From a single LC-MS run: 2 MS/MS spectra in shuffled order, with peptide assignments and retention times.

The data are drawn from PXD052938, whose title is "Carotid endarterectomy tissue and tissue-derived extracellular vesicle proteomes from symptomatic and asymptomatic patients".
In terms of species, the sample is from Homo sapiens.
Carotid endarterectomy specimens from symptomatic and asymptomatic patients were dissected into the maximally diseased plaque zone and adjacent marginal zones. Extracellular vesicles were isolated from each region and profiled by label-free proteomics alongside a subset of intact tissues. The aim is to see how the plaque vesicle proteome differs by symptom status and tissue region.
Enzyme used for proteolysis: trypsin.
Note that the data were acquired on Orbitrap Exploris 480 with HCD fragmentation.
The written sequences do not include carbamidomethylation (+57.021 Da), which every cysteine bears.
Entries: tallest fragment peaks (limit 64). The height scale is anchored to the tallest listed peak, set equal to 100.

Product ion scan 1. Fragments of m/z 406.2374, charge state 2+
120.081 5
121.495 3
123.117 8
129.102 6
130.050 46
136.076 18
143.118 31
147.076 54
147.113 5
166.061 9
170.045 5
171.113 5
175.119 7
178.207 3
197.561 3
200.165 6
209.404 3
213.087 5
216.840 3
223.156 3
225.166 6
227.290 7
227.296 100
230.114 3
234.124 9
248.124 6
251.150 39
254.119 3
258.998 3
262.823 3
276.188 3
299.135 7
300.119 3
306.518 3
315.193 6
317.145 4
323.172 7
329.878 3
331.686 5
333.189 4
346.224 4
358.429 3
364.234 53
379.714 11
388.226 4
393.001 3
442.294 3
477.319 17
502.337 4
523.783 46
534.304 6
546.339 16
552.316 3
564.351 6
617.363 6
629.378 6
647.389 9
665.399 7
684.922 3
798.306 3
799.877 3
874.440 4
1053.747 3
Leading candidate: IHLISTQ
Match confidence: 98%
Fragment assignments: 147.076 -> y1 | 364.234 -> b3 | 130.050 -> y1-NH3 | 251.150 -> b2 | 477.319 -> b4 | 546.339 -> b5-H2O | 647.389 -> b6-H2O | 665.399 -> b6 | 248.124 -> y2 | 564.351 -> b5 | 346.224 -> b3-H2O | 317.145 -> y3-H2O | 230.114 -> y2-H2O | 223.156 -> a2
Elution time: 24.4 minutes

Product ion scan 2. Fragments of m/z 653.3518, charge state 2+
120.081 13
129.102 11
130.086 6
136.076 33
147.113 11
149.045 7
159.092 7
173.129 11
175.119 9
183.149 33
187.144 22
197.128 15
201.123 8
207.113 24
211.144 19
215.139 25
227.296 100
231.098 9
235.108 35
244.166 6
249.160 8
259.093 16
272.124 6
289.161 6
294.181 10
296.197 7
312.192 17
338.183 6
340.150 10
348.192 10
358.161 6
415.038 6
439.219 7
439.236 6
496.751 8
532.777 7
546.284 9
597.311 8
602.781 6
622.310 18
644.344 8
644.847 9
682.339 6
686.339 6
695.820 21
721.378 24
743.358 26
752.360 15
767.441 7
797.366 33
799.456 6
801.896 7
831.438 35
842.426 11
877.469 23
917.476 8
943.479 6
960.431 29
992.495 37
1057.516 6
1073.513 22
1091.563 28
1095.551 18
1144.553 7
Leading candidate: LTVDGVVFHYR
Match confidence: 99%
Fragment assignments: 992.495 -> y8 | 136.076 -> immonium Y | 1091.563 -> y9 | 215.139 -> b2 | 721.378 -> y5 | 877.469 -> y7 | 187.144 -> a2 | 622.310 -> y4 | 197.128 -> b2-H2O | 120.081 -> immonium F | 644.847 -> p-H2O 2+ iso1 | 175.119 -> y1 | 546.284 -> y9 2+ | 496.751 -> y8 2+ | 644.344 -> p-H2O 2+ | 296.197 -> b3-H2O | 338.183 -> y2 | 272.124 -> VDG internal | 439.236 -> y7 2+
Elution time: 47.3 minutes